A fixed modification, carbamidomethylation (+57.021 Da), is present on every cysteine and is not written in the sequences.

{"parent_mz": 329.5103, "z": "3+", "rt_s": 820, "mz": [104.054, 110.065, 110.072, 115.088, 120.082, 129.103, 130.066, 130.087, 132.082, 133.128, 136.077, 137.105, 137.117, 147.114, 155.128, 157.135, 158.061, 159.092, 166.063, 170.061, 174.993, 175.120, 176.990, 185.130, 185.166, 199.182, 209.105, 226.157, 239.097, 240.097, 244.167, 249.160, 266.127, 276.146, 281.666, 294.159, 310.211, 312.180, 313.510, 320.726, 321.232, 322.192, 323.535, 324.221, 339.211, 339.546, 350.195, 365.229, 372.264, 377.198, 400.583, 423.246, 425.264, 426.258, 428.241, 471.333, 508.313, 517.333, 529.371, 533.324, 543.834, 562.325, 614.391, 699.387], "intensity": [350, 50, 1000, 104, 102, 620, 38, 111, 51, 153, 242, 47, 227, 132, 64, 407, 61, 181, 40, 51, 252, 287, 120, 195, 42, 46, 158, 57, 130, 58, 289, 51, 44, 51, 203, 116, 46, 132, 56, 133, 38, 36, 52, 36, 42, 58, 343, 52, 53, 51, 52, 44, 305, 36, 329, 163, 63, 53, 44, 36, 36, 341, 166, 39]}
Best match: MGVHHLHR, very high
Formula: C42H67N17O9S
Mass error: +6.3 ppm
Explained intensity: 38%
Cleavages seen: 6 of 7
Source protein: Tight junction-associated protein 1 (TJAP1, Q5JTD0)
Order not fixed by the main ion series: G2-V3
Explained peaks: imm(M) 104.05, imm(H) 110.07, y1 175.12, y4++ 281.67, GVH internal 294.16, y2 312.18, y5++ 350.20, y3 425.26, y7++ 428.24, y4 562.33, y5 699.39

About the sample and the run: Origin (species): Homo sapiens. Digestion: trypsin. The data were collected using HCD fragmentation.